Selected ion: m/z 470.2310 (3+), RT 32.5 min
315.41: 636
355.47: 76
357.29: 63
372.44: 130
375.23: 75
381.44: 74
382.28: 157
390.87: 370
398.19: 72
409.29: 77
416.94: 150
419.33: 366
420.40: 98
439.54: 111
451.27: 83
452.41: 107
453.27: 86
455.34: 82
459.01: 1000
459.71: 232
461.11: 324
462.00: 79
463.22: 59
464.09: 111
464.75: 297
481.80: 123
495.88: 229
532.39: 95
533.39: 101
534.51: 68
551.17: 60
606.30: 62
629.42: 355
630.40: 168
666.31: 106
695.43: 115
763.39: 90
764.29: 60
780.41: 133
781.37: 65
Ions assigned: 419.33 = y3 | 532.39 = y4 | 629.42 = y5 | 315.41 = y5(2+) | 372.44 = y6(2+) | 398.19 = b3 | 666.31 = b6 | 780.41 = b7 | 390.87 = b7(2+) | 439.54 = b8(2+) | 495.88 = b9(2+) | 420.40 = y3 M+1 | 630.40 = y5 M+1 | 781.37 = b7 M+1
Peptide matches:
1. HMEPGNNPIFPR | 90%
Modifications: none | Elemental formula: C62H93N19O17S | Monoisotopic mass: 1407.6718 Da | Precursor mass error: -0.4 ppm | Explained intensity: 44% | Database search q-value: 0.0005 | Species: Homo sapiens | Measured neutral mass: 1407.671 Da | Residues the ladder does not order: H1-E3, P4-N6, F10-R12

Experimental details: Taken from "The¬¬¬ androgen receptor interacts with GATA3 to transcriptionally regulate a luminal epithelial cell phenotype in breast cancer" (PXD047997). The sample comes from Homo sapiens. The study identifies endogenous androgen receptor (AR) interacting chromatin-bound proteins in estrogen receptor positive (ZR-75-1, T-47D) and negative (MDA-MB-453, MFM-223) breast cancer cell lines using RIME, with AR immunoprecipitation compared against IgG negative controls in three biological replicates. GATA3 was followed up as an AR co-regulator. Conditions of this sample: material: breast cancer cell line chromatin; extract: chromatin immunoprecipitation (RIME). Proteins were subjected to digestion with trypsin. Instrument: LTQ Orbitrap Velos; fragmentation: CID. MS2 resolution: low (0.5 m/z tolerance).